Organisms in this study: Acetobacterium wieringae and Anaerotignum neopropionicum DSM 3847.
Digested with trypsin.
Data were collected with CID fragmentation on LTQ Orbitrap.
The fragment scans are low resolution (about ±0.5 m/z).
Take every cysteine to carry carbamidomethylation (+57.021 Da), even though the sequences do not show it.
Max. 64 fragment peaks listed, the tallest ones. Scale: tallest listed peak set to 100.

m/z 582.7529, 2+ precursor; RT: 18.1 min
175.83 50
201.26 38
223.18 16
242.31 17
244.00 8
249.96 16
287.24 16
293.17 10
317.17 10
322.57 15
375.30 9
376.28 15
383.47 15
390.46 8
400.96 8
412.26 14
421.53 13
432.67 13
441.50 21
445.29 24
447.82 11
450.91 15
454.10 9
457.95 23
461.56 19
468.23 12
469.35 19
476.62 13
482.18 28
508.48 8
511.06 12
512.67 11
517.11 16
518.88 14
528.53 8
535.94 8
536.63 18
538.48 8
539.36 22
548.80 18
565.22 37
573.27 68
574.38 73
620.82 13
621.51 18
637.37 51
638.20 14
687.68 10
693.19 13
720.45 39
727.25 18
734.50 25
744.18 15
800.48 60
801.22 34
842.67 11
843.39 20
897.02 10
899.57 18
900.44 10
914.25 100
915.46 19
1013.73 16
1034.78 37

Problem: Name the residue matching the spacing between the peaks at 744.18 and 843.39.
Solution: That is a gap of 99.21, so it matches valine (V) (residue mass 99.07).

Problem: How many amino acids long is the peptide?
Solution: 9 residues in total.

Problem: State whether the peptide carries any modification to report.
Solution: Yes. Present: oxidation on M8.

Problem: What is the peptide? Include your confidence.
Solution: SYNYESVM(ox)R
Chance of being right: 99%

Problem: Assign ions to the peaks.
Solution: 223.18 -> a(2) | 400.96 -> y(6)(2+) | 457.95 -> y(7)(2+) | 508.48 -> y(4) | 528.53 -> b(4) | 539.36 -> y(8)(2+) | 573.27 -> precursor-H2O(2+) | 637.37 -> y(5) | 638.20 -> y(5)+i | 727.25 -> b(6)-NH3 | 744.18 -> b(6) | 800.48 -> y(6) | 843.39 -> b(7) | 914.25 -> y(7)

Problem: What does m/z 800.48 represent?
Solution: The peak at m/z 800.48 comes from y(6), that is, the last 6 residues (YESVMR), charge 1+.

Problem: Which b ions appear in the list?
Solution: b4, b6 and b7.

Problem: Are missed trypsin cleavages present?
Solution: Missed cleavages: none.